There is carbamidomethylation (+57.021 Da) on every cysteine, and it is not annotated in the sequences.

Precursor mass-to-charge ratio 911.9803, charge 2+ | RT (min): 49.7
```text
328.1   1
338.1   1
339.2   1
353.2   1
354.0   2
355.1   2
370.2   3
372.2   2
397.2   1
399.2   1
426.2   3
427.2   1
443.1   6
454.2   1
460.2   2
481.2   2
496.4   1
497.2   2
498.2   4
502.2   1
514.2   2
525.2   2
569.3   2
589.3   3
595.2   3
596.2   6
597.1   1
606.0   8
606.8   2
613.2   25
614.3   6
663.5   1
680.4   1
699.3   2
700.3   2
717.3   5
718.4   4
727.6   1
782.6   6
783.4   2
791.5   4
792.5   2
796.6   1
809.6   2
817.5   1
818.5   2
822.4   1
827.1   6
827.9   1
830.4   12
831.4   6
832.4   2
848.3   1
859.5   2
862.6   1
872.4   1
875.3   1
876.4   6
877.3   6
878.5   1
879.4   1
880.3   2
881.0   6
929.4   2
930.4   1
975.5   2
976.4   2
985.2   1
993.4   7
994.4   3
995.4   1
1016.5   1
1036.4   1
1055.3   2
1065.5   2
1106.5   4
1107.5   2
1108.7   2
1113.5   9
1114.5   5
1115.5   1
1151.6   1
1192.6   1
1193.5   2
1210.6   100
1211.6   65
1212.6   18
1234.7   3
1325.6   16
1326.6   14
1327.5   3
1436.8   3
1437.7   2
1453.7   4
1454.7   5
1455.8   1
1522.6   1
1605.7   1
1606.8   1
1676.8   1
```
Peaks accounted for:
589.3  y5
717.3  y6
830.4  y7
929.4  y8
1113.5  y10
1210.6  y11
606.0  y11 2+
1325.6  y12
1453.7  y13
791.5  y14 2+
827.1  y15 2+
370.2  b4
498.2  b5
613.2  b6
993.4  b10
1106.5  b11
1234.7  b12
443.1  y4-NH3
700.3  y6-NH3
1436.8  y13-NH3
481.2  b5-NH3
595.2  b6-H2O
596.2  b6-NH3
876.4  b9-H2O
877.3  b9-NH3
976.4  b10-NH3
597.1  b6-NH3 13C
614.3  b6 13C
831.4  y7 13C
878.5  b9-NH3 13C
930.4  y8 13C
994.4  b10 13C
1107.5  b11 13C
1114.5  y10 13C
1211.6  y11 13C
1326.6  y12 13C
1437.7  y13-NH3 13C
Candidate: VAAQQDPPSVLQEELAK
Estimated confidence: 99%
Other possibilities: none in contention
PTMs: none | Elemental formula: C79H131N21O28 | Mass error: -0.7 ppm | Matched intensity: 74% | Precursor neutral mass: 1821.946 Da

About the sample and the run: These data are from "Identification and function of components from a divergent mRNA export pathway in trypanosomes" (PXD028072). Sampled organism(s): Trypanosoma cruzi Dm28c. Conditions of this sample: strain: Dm28c; treatment: pull-down bait TcSub2. Proteins were digested with trypsin. Instrument for these spectra: LTQ Orbitrap XL ETD. Fragments were measured at unit resolution, so match them within 0.5 m/z.